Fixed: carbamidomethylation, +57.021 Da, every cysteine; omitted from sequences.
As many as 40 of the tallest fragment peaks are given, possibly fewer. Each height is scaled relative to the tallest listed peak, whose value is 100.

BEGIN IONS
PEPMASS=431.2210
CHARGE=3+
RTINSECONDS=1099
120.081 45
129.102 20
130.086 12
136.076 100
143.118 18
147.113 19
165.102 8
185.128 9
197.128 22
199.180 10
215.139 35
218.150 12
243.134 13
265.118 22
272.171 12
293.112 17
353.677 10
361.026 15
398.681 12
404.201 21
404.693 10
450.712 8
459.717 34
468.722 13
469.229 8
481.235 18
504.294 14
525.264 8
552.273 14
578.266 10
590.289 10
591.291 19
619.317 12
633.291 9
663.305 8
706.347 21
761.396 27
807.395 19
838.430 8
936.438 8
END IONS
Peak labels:
147.113,y1
619.317,y5
706.347,y6
353.677,y6(2+)
807.395,y7
404.201,y7(2+)
936.438,y8
468.722,y8(2+)
525.264,y9(2+)
243.134,b2
129.102,y1-H2O
130.086,y1-NH3
459.717,y8-H2O(2+)
215.139,a2
Top hit: ELIETSDSNRK
Match confidence: very strong
Bonds covered: 6 of 10
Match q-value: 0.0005
Species: Legionella pneumophila
Observed mass: 1290.641 Da
Order not shown by the fragments: E1-L2, D7-R10

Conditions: Species listed for the study: Legionella pneumophila subsp. pneumophila and Legionella pneumophila subsp. pneumophila str. Philadelphia 1. Recorded for this sample: strain: Philadelphia 1 (ATCC 33152); extract: StrepXT affinity purification, SDS-PAGE gel band. Protease for the digest: trypsin. Spectrometer: Orbitrap Exploris 240.